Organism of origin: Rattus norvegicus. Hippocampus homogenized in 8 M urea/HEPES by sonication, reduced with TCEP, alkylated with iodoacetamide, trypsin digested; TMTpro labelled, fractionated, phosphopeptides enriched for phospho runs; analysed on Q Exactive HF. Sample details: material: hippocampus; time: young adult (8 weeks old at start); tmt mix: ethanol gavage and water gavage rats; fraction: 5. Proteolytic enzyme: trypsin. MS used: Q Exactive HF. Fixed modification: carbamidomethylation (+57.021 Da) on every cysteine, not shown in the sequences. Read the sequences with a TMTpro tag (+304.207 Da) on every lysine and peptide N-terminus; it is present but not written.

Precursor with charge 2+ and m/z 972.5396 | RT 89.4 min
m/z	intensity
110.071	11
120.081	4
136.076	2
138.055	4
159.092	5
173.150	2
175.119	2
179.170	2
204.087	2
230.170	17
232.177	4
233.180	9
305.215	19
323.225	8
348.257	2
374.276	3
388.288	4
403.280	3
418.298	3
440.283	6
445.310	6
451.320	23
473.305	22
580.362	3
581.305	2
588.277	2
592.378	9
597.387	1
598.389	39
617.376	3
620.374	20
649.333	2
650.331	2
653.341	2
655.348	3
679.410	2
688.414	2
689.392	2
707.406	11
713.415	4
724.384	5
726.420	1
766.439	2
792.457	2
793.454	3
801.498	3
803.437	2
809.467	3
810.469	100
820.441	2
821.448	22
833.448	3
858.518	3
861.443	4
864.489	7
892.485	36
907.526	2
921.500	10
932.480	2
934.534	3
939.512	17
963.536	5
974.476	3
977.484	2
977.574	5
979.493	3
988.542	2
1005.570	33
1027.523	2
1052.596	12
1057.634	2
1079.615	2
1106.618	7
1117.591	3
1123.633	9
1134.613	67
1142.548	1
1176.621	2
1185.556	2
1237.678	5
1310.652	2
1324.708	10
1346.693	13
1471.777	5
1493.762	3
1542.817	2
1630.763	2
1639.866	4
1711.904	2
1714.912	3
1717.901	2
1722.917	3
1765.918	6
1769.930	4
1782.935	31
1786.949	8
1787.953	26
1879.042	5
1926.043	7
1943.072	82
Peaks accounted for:
120.081: imm. F
305.215: cleaved tag
374.276: a(1)
445.310: a(2)
451.320: y(1)
473.305: b(2)
592.378: a(3)
598.389: y(2)
620.374: b(3)
679.410: a(4)
689.392: b(4)-18
707.406: b(4)
713.415: y(3)
792.457: y(4)-18
793.454: a(5)
803.437: b(5)-18
810.469: y(4)
821.448: b(5)
864.489: a(6)
892.485: b(6)
921.500: y(5)-18
939.512: y(5)
963.536: p-18^2+
977.574: a(7)
988.542: b(7)-17
1005.570: b(7)
1052.596: y(6)
1106.618: a(8)
1117.591: b(8)-17
1123.633: y(7)
1134.613: b(8)
1237.678: y(8)
1324.708: y(9)
1346.693: b(10)
1471.777: y(10)
1493.762: b(11)
1542.817: y(11)
Call: PAFSNALEPDFK (confidence 99%)
Monoisotopic mass: 1943.0650 Da
Precursor error: -0.2 ppm
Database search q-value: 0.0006
Protein: Dystroglycan 1 (Dag1, F1M8K0)
Location: 688-699
Measured neutral mass: 1943.065 Da
Order not fixed by the main ion series: none